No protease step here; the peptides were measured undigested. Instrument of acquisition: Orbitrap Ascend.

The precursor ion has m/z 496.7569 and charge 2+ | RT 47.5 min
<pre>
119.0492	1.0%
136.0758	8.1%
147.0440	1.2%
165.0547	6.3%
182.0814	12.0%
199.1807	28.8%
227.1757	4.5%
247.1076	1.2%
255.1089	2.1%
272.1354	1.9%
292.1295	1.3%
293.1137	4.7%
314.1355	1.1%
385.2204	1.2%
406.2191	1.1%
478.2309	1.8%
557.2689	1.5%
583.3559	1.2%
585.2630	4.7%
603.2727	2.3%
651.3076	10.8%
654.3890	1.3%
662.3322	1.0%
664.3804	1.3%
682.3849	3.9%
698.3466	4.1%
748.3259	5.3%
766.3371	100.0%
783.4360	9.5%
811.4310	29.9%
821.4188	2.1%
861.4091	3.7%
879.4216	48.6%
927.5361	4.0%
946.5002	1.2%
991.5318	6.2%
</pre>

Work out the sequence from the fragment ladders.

The precursor has m/z 496.7569 and charge 2+, which gives a neutral mass of 991.499 Da.

Series: y; read from: C-terminus; start: water plus a proton (19.018):
y1 182.0814: +163.0636 = Y
y ion 651.3076: +469.2262 = an unassigned stretch
y ion 766.3371: +115.0295 = D
y ion 879.4216: +113.0845 = L/I
End of the y ladder to MH+: 113.08 = L/I

b series (read from the N-terminus; start 1.007, a proton):
b2 227.1757: +226.1684 = a mass that would fit L/I + L/I
b ion 682.3849: +455.2092 = an unassigned stretch
b ion 811.4310: +129.0461 = E
Gap between the last b ion and the whole peptide (MH+, less water): 163.06 = Y

Between the cleavages of b 682.3849 and y 651.3076, by the precursor mass: 340.18 = an unassigned stretch

That gives LLD{340.18}EY; these steps do not settle the rest. Mass does not tell L from I, so L stands for either.

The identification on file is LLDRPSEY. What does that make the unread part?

340.18: RPS, 340.186 by calculation
The whole peptide comes to 991.497 Da, against 991.499 measured.

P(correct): 90%
Next best: LIDRSPEY 5%
Assignments, taking the likeliest candidate:
ion	m/z
y6	766.3371
y7	879.4216
b7	811.4310
a2	199.1807
y1	182.0814
y5	651.3076
a7	783.4360
immonium Y	136.0758
y6-18	748.3259
y2-18	293.1137
b2	227.1757
b6	682.3849
y7-18	861.4091
internal-DR	272.1354
a6	654.3890
b6-18	664.3804
internal-LDR	385.2204
internal-PSE	314.1355
b7^2	406.2191